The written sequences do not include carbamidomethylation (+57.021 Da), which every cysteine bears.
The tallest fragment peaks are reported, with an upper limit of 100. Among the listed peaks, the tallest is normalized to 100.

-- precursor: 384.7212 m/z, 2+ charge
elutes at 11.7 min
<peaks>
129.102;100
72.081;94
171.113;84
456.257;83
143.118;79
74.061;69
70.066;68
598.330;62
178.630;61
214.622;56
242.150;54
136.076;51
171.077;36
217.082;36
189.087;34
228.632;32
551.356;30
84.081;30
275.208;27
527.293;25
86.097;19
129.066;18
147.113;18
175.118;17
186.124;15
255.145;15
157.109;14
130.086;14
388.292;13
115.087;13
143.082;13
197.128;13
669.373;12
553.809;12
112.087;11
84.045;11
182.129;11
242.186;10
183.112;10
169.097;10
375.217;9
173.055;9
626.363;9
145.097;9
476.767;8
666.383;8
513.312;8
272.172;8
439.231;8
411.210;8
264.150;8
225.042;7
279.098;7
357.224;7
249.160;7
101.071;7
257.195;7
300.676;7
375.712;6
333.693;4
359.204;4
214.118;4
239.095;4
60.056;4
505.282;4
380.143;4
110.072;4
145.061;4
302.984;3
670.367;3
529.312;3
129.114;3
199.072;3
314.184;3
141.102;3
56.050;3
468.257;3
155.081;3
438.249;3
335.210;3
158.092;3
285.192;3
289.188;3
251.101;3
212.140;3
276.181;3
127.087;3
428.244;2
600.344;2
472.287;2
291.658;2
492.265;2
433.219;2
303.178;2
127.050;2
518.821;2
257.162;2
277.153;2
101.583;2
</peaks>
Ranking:
1. VAAAPSPR (confident)
Modifications: none; Elemental formula: C33H57N11O10; Theoretical neutral mass: 767.4290 Da; Mass error: -1.5 ppm; Share of listed intensity explained: 45%; Cleavages seen: 7 of 7; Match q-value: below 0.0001; Protein: 3'-5' exoribonuclease (FRAAL5085, Q0RFL7); Location: 168-175; Taxon: Frankia alni; Precursor neutral mass: 767.428 Da; Order taken from the database: none
Annotation:
imm V	72.081
b2	171.113
y4	456.257
a2	143.118
imm P	70.066
y6	598.330
b3	242.150
y4^2	228.632
y5	527.293
y1	175.118
y2-NH3	255.145
y1-H2O	157.109
internal AA-CO	115.087
internal AA	143.082
y7	669.373
imm R-NH3	112.087
internal AP	169.097
y2	272.172
y4-NH3	439.231
y5^2	264.150
precursor-H2O^2	375.712
y3	359.204
internal AAA	214.118
imm R	129.114
internal AP-CO	141.102
y4-H2O	438.249
y1-NH3	158.092

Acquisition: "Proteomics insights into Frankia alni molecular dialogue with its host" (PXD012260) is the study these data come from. The analysed material came from Frankia alni ACN14a. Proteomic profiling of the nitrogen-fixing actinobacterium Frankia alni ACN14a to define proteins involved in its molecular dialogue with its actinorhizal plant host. The enzyme used for digestion was trypsin. The spectra were recorded on Q Exactive.